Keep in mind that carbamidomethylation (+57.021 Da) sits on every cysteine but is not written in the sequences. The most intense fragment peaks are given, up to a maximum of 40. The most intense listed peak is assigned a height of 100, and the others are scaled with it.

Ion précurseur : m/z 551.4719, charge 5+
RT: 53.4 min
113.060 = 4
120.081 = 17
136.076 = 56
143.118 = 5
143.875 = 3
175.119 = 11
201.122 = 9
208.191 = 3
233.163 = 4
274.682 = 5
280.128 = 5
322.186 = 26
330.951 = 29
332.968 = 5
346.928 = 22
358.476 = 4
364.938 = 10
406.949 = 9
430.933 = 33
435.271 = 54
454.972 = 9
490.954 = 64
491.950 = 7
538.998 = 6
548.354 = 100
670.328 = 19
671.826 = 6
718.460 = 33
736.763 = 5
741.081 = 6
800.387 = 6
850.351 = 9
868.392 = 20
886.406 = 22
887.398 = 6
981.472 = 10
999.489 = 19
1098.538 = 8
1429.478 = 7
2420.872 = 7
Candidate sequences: {"FAHTNVESLVNEYDDNGEGIILFR picked at isotope +1": "probable, 85%", "something else": "outside chance, 15%"}
Formula: C122H182N32O41
Share of listed intensity explained: 59%
Backbone bonds with an ion: 8 of 23
From protein: Protein disulfide-isomerase A3 (PDIA3, P30101)
Position in protein: 184-207
Species: Homo sapiens
Measured neutral mass: 2752.323 Da (M+1 peak)
Peak assignments:
y1: 175.119
y2: 322.186
y3: 435.271
y4: 548.354
y4(2+): 274.682
y6: 718.460
b6: 670.328
b8: 886.406
b9: 999.489
b8-18: 868.392
b9-18: 981.472
internal SL: 201.122
F immonium: 120.081
Y immonium: 136.076

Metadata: The sample was obtained from Homo sapiens. Protease: trypsin. Peptide fragmentation: HCD.